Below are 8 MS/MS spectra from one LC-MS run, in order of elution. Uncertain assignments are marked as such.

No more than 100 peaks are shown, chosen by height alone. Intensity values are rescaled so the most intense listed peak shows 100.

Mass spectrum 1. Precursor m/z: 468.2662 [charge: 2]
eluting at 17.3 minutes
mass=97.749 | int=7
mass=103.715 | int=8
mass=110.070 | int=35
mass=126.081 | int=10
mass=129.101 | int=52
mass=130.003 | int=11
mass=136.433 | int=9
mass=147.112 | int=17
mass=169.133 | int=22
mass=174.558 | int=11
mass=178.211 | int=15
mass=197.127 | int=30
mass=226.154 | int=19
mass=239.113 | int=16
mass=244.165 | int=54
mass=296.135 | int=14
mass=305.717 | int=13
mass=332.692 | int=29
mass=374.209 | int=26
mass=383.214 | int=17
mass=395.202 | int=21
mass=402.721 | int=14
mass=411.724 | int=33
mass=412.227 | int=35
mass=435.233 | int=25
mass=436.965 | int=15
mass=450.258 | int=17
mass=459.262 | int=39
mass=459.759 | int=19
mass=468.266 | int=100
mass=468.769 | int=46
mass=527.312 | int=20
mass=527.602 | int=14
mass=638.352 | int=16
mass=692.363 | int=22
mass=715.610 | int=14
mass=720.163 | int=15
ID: unknown
Neutral mass: 934.518 Da

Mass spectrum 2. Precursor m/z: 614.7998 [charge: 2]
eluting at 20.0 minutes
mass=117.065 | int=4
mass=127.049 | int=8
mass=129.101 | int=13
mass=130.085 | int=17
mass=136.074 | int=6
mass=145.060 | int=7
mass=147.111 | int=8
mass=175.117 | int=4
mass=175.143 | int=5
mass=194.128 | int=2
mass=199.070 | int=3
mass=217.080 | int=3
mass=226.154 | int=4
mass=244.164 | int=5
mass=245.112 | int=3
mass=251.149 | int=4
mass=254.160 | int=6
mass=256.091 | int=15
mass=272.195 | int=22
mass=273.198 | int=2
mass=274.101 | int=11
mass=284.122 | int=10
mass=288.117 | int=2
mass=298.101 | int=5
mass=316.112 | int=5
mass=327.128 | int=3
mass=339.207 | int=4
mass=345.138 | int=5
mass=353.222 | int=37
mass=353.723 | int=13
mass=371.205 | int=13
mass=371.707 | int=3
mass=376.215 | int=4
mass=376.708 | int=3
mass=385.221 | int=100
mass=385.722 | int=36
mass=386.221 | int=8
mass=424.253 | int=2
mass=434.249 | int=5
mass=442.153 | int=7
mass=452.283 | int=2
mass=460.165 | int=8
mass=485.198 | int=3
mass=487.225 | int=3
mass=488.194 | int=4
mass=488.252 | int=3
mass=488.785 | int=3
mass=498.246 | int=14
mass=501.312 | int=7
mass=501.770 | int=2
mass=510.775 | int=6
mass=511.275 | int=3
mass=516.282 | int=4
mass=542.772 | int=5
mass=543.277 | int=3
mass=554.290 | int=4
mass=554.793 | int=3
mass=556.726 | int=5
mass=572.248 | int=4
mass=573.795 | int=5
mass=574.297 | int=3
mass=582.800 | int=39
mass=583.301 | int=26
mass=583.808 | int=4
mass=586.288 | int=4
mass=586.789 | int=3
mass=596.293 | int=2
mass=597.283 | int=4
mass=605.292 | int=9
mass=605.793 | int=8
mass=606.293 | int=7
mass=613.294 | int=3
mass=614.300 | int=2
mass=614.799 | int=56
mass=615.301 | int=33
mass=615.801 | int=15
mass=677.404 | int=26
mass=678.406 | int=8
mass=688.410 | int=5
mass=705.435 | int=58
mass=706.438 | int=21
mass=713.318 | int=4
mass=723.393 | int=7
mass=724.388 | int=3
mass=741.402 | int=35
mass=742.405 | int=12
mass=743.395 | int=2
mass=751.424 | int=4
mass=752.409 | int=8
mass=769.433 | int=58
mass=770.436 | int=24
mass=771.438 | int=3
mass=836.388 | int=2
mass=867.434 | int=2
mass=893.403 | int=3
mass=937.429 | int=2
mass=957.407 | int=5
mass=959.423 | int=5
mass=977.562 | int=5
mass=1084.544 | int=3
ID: GSEADPR(me2)PM(ox)PK
Probability correct: 45%
Neutral mass: 1227.585 Da
Peak identities: y6^2+ = 385.221, y6 = 769.433, y6-CH4SO = 705.435, parent^2+ = 614.799, parent-CH4SO^2+ = 582.800, y6-CH4SO^2+ = 353.222, y6^2+ isotope = 385.722, parent^2+ isotope = 615.301, parent-CH4SO^2+ isotope = 583.301, y6 isotope = 770.436, y6-CH4SO isotope = 706.438, y1-NH3 = 130.085, b3-H2O = 256.091, parent^2+ 2nd isotope = 615.801, y1-H2O = 129.101, y6-CH4SO^2+ isotope = 353.723, b3 = 274.101, internal-ADP = 284.122, b2-H2O = 127.049, y6^2+ 2nd isotope = 386.221, y1 = 147.111, b5 = 460.165, y6-NH3 = 752.409, b5-H2O = 442.153, b2 = 145.060, y9-CH4SO^2+ = 510.775, y2 = 244.164, y9^2+ = 542.772, internal-EAD-H2O = 298.101, b4 = 345.138, internal-EAD = 316.112, a2 = 117.065, y10-CH4SO^2+ = 554.290, y2-H2O = 226.154, y10^2+ = 586.288, parent-CH4SO^2+ 2nd isotope = 583.808, y6 2nd isotope = 771.438, b4-H2O = 327.128, y9 = 1084.544, y10-CH4SO^2+ isotope = 554.793, y6-NH3^2+ = 376.708, y9^2+ isotope = 543.277, y4 = 488.252, y9-CH4SO^2+ isotope = 511.275, y10^2+ isotope = 586.789, internal-SEA = 288.117, y4-CH4SO = 424.253, y7-NH3 = 867.434

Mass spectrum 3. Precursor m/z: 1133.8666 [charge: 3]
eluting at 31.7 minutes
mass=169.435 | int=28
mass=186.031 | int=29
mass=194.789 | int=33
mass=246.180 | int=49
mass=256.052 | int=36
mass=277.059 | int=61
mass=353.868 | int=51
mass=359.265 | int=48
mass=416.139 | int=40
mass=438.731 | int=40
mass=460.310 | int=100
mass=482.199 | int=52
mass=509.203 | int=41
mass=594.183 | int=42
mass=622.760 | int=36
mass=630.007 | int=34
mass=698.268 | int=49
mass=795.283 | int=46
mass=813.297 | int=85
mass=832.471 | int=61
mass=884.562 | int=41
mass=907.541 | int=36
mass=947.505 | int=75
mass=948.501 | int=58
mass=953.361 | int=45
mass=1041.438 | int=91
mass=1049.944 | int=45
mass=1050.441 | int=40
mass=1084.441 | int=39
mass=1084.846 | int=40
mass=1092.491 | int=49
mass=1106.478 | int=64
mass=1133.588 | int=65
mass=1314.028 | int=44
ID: ATGDHTDDGTINFHKDSN(deam)GNILQNGDTVTLVK isolated at M+1
Probability correct: 50%
Competing matches: ATGDHTDDGTINFHKDSNGNILQN(deam)GDTVTLVK isolated at M+1 [15%]; ATGDHTDDGTINFHKDSNGN(deam)ILQNGDTVTLVK isolated at M+1 [15%]; ATGDHTDDGTIN(deam)FHKDSNGNILQNGDTVTLVK isolated at M+1 [5%]
From protein: PhnA protein-like protein (Fjoh_4456, A5FBG1)
Neutral mass: 3398.578 Da (M+1 peak)
Peak identities (best match): y4 = 460.310, b20-NH3^2+ = 1041.438, b8 = 813.297, b21^2+ = 1106.478, y8 = 832.471, b5 = 482.199, y2 = 246.180, b7 = 698.268, y3 = 359.265, b8-H2O = 795.283, b10-H2O = 953.361, b20^2+ = 1049.944, b20^2+ isotope = 1050.441, b11 = 1084.441

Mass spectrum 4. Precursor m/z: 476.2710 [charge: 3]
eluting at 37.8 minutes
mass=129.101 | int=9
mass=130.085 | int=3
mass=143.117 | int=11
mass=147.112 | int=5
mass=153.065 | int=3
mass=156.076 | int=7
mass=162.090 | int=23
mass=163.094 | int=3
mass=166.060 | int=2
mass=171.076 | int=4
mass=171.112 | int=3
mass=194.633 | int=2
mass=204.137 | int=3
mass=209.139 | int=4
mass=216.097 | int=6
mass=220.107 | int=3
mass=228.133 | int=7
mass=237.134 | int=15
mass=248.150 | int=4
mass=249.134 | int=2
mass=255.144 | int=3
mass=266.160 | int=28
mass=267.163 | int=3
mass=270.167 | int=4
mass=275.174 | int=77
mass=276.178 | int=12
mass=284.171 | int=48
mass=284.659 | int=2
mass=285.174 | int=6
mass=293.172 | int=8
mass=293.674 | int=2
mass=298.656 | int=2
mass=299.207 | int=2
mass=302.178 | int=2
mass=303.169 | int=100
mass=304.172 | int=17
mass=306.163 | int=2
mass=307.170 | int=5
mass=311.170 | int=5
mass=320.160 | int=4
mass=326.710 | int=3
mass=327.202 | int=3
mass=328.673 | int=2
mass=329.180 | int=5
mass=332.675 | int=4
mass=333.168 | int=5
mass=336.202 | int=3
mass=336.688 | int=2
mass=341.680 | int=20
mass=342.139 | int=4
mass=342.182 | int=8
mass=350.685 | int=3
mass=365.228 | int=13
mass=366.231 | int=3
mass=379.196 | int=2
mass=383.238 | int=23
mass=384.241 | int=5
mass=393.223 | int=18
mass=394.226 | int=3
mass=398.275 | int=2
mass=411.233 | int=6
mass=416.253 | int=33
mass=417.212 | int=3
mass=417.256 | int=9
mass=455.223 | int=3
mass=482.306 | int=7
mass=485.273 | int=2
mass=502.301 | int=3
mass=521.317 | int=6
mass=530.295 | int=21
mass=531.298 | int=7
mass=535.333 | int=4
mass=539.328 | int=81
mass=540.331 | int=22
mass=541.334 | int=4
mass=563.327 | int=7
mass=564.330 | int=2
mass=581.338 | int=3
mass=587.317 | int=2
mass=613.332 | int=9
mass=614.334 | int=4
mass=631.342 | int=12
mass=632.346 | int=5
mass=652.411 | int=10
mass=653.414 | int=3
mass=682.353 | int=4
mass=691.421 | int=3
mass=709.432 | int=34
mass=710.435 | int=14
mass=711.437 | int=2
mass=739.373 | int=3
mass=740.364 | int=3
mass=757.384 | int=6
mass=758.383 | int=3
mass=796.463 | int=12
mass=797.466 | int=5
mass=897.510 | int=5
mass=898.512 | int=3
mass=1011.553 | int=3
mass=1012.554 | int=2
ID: (+26)-IYINTSGIGVVHK
Probability correct: 90%
Precursor error: -4.8 ppm
From protein: Hydrogenase expression/formation protein HypE (Fjoh_3902, A5FD00)
Neutral mass: 1425.791 Da
Order taken from the database: I1-Y2
Peak identities: b2 = 303.169, y5 = 539.328, a2 = 275.174, y2 = 284.171, y7 = 709.432, b3 = 416.253, y2-H2O = 266.160, y3 = 383.238, y5 isotope = 540.331, b4 = 530.295, internal-GVVH = 393.223, b2 isotope = 304.172, internal-VH = 237.134, y7 isotope = 710.435, y3-H2O = 365.228, b5 = 631.342, a2 isotope = 276.178, y8 = 796.463, internal-GI-CO = 143.117, y6 = 652.411, y1-H2O = 129.101, b5-H2O = 613.332, b3 isotope = 417.256, internal-IN = 228.133, y4 = 482.306, b4 isotope = 531.298, internal-NT = 216.097, y2 isotope = 285.174, b7-H2O = 757.384, y1 = 147.112, internal-INT = 329.180, y8 isotope = 797.466, y9 = 897.510, internal-INT-H2O = 311.170, b5 isotope = 632.346, y3 isotope = 384.241, y5^2+ = 270.167, b5-H2O isotope = 614.334, y5 2nd isotope = 541.334, internal-VH-CO = 209.139, y1-NH3 = 130.085, internal-GIGV = 327.202, y2-H2O isotope = 267.163, internal-GVVH isotope = 394.226, a4 = 502.301, y10 = 1011.553, internal-GI = 171.112, b7-H2O isotope = 758.383, y3-H2O isotope = 366.231, internal-VVH = 336.202, y6^2+ = 326.710, y9 isotope = 898.512, y6 isotope = 653.414, y10 isotope = 1012.554, y7 2nd isotope = 711.437

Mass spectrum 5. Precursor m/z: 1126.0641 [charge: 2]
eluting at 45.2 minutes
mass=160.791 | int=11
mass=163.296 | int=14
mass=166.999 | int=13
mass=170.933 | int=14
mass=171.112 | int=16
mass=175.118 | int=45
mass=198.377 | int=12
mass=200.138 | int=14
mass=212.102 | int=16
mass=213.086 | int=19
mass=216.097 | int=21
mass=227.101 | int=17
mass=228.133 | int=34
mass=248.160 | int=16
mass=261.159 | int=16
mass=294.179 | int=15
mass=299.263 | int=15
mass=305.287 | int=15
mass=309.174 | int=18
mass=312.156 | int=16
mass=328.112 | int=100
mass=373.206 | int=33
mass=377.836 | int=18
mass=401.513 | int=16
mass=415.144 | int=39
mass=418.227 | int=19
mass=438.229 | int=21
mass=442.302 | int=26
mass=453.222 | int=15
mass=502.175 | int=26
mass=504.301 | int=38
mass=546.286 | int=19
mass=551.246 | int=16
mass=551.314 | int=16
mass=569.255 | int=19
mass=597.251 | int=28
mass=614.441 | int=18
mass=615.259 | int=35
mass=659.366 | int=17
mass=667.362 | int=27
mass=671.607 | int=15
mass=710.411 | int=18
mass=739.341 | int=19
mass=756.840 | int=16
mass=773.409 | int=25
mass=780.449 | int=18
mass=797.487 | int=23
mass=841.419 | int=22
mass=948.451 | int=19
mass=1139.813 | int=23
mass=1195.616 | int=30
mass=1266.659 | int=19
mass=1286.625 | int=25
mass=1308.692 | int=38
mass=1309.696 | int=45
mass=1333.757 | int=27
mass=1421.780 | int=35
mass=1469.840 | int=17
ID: TNPDDSSLILTEANLYLE(me)TK
Probability correct: 40%
Neutral mass: 2250.114 Da
Peak identities: internal-PDD = 328.112, y11 isotope = 1309.696, internal-PDDS = 415.144, y4 = 504.301, y11 = 1308.692, internal-PDDSSL = 615.259, y12 = 1421.780, y3-H2O = 373.206, y10 = 1195.616, y5 = 667.362, internal-PDDSS = 502.175, b2 = 216.097, y6 = 780.449, y2 = 248.160

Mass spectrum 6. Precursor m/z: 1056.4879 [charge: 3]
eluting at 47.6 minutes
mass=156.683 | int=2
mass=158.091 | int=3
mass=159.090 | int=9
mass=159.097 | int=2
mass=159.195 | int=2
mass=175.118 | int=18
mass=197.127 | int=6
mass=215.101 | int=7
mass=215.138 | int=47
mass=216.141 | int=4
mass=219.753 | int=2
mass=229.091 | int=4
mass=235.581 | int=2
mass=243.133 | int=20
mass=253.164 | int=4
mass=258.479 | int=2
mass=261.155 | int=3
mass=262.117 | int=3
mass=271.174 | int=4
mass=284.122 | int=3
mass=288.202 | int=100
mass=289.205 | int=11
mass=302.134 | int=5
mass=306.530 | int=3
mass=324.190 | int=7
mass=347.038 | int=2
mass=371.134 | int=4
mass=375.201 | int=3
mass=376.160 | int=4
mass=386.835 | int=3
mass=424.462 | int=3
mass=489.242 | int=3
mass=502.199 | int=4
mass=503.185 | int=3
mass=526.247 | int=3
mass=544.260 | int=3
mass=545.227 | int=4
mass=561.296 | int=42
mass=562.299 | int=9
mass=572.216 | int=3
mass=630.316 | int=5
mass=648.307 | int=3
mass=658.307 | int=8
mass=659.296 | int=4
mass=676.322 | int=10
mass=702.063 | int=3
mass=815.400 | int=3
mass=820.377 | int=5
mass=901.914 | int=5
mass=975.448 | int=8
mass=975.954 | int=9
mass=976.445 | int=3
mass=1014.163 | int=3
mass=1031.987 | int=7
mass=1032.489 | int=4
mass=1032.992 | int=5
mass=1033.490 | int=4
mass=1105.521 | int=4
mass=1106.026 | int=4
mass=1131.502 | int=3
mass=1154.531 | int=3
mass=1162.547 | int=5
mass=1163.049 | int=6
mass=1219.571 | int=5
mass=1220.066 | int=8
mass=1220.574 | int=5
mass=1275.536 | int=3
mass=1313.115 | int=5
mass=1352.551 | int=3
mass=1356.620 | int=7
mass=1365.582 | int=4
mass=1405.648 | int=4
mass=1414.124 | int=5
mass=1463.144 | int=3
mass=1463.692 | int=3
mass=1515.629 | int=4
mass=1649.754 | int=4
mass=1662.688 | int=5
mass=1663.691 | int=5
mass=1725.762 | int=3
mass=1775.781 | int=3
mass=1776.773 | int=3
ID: EIVDSWNNFLFYTLNYSNDRN(deam)GTDIR
Probability correct: 95%
Precursor error: -6.7 ppm
From protein: DUF3857 domain-containing protein (Fjoh_1568, A5FJM6)
Neutral mass: 3166.442 Da
Order taken from the database: E1-I2, V3-S5, T13-R20, G22-D24
Peak identities: y2 = 288.202, a2 = 215.138, y5 = 561.296, b2 = 243.133, y1 = 175.118, y2 isotope = 289.205, y6 = 676.322, y16^2+ isotope = 975.954, y5 isotope = 562.299, imm. W = 159.090, y6-H2O = 658.307, y20^2+ isotope = 1220.066, y16^2+ = 975.448, y17^2+ = 1031.987, internal-VD = 215.101, b3-H2O = 324.190, y19^2+ isotope = 1163.049, y15^2+ = 901.914, y14^2+ = 820.377, y19^2+ = 1162.547, internal-VDS = 302.134, y17^2+ 2nd isotope = 1032.992, y20^2+ = 1219.571, y20^2+ 2nd isotope = 1220.574, y2-NH3 = 271.174, y18^2+ isotope = 1106.026, a2 isotope = 216.141, internal-NNF = 376.160, y17^2+ 3rd isotope = 1033.490, y6-NH3 = 659.296, internal-NN = 229.091, internal-SWNN = 502.199, y18^2+ = 1105.521, y17^2+ isotope = 1032.489, y7-NH3 = 815.400, internal-VDS-H2O = 284.122, internal-NNFL = 489.242, y10-NH3 = 1131.502, internal-DSWN = 503.185, b5-H2O = 526.247, y1-NH3 = 158.091, internal-NFL = 375.201, b5 = 544.260, internal-NF = 262.117

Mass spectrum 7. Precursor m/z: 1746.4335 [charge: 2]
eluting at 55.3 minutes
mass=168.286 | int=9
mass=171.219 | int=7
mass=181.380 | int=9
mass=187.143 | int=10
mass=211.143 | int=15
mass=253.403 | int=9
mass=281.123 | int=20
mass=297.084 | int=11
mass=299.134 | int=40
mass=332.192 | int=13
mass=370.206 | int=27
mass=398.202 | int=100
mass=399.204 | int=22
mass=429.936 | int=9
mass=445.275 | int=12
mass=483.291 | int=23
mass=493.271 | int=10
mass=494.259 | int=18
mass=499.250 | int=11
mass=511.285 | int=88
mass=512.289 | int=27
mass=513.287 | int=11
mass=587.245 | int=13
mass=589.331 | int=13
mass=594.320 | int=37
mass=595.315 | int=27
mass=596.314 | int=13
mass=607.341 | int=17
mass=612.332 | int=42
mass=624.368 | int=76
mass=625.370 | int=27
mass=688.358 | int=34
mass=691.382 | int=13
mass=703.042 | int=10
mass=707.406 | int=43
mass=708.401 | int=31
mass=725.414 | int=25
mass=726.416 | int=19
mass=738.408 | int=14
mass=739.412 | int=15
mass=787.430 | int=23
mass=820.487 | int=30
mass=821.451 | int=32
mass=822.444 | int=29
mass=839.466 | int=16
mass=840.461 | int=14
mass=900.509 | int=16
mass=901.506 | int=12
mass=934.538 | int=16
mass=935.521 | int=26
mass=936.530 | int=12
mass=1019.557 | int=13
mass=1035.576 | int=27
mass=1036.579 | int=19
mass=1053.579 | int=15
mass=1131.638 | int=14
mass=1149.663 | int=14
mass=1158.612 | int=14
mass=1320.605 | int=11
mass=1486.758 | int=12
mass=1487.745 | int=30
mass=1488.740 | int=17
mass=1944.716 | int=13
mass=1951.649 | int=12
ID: TLPSNVLINTIPLISSLNNPTMQEIVNELNAK isolated at M+1
Probability correct: 85%
From protein: Phosphate acetyltransferase (Fjoh_3529, A5FE25)
Neutral mass: 3490.852 Da (M+1 peak)
Order taken from the database: T1-V6, I8-T10, I11-N19, P20-E24, N27-E28, N30-K32
Peak identities: internal-PSNV = 398.202, internal-PSNVL = 511.285, internal-PSNVLI = 624.368, b7-H2O = 707.406, b6 = 612.332, internal-PSN = 299.134, b6-H2O = 594.320, y6 = 688.358, b8-H2O = 820.487, internal-PSNVLI isotope = 625.370, b10-H2O = 1035.576, internal-PSNVL isotope = 512.289, b9-NH3 = 935.521, b7 = 725.414, y7 = 787.430, internal-PSNV isotope = 399.204, internal-PSN-H2O = 281.123, b7 isotope = 726.416, b10-H2O isotope = 1036.579, y8 = 900.509, b9-H2O = 934.538, b10 = 1053.579, internal-PTMQE = 587.245, y3 = 332.192, y8 isotope = 901.506, y13 = 1486.758, b9-NH3 isotope = 936.530, y4 = 445.275, a2 = 187.143

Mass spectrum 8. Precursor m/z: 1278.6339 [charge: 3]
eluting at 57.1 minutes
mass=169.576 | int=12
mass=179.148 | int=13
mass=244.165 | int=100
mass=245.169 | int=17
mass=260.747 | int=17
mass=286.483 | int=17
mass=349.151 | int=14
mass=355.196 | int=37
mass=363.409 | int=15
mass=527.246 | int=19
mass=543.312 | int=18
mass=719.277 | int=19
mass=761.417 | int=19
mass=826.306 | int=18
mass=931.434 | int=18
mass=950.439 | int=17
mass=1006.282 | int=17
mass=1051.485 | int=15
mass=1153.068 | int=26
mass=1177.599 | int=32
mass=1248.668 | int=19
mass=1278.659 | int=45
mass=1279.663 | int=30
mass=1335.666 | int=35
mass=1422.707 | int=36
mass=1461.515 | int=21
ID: VSVFGDC(cam)AINPNPTAEQLAEIAISSAESSLAFGIEPK isolated at M+1
Probability correct: 55%
Neutral mass: 3832.880 Da (M+1 peak)
Peak identities: y2 = 244.165, y3-H2O = 355.196, y14 = 1422.707, y13 = 1335.666, y11 = 1177.599, y7 = 761.417, internal-PTAEQ = 527.246, b9-H2O = 931.434, y5 = 543.312, y2 isotope = 245.169

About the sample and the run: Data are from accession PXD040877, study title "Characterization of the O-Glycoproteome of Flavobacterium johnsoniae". The sample was sourced from Flavobacterium johnsoniae UW101. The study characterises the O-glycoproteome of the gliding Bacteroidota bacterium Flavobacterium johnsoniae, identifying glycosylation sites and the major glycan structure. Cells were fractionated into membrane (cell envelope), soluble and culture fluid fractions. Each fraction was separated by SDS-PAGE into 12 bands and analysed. Conditions of this sample: strain: UW101; material: soluble fraction; extract: SDS-PAGE gel bands, trypsin digest. Proteolysis was carried out with trypsin. Run on Orbitrap Fusion Lumos.